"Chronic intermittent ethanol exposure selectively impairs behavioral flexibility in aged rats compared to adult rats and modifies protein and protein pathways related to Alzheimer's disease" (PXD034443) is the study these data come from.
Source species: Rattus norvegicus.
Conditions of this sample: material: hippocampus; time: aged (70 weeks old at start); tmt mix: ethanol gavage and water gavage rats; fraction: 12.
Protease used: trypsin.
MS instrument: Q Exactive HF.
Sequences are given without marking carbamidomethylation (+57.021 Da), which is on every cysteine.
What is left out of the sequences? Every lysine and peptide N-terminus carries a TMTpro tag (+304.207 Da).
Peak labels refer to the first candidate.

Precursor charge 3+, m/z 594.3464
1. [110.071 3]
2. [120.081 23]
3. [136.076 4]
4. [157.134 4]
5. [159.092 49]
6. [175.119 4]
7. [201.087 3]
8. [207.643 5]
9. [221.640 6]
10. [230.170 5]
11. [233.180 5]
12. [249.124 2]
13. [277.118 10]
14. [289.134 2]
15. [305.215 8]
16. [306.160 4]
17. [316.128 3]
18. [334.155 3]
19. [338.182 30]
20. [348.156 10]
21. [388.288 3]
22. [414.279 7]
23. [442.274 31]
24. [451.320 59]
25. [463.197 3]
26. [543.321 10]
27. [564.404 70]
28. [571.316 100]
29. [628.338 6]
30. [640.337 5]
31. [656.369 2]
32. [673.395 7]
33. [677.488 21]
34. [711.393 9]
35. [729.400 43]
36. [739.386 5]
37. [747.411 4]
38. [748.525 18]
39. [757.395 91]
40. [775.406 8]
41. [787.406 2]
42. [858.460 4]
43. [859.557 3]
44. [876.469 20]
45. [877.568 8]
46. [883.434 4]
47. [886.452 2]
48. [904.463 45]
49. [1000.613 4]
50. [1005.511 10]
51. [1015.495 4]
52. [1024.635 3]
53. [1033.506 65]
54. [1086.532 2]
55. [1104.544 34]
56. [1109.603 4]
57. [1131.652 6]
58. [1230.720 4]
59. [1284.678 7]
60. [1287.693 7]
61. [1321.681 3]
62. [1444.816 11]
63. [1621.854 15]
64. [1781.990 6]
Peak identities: 451.32 [y1 +K]; 564.40 [y2 +L]; 677.49 [y3 +I]; 748.53 [y4 +A]; 877.57 [y5 +E]; 1024.64 [y6 +F]; 442.27 [b1 +H]; 221.64 [b1 2+]; 571.32 [b2 +E]; 757.40 [b3 +W]; 904.46 [b4 +F]; 1033.51 [b5 +E]; 1104.54 [b6 +A]; 859.56 [y5-H2O]; 739.39 [b3-H2O]; 886.45 [b4-H2O]; 1015.50 [b5-H2O]; 1086.53 [b6-H2O]; 414.28 [a1]; 543.32 [a2]; 729.40 [a3]; 876.47 [a4]; 1005.51 [a5]; 201.09 [internal EA]; 249.12 [internal FE-CO]; 277.12 [internal FE]; 306.16 [internal WF-CO]; 316.13 [internal EW]; 334.16 [internal WF]; 348.16 [internal FEA]; 463.20 [internal EWF]; 110.07 [immonium H]; 120.08 [immonium F]; 159.09 [immonium W]; 305.22 [intact tag]
Proposed peptide: HEWFEAILK (confidence 99%)
Modifications: only the fixed ones; Elemental formula: C73[13C]14H131N15[15N]4O20; Monoisotopic mass: 1780.0169 Da; Mass error: +0.3 ppm; Intensity explained: 81%; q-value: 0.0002; Neutral mass: 1780.017 Da; Order taken from the database: none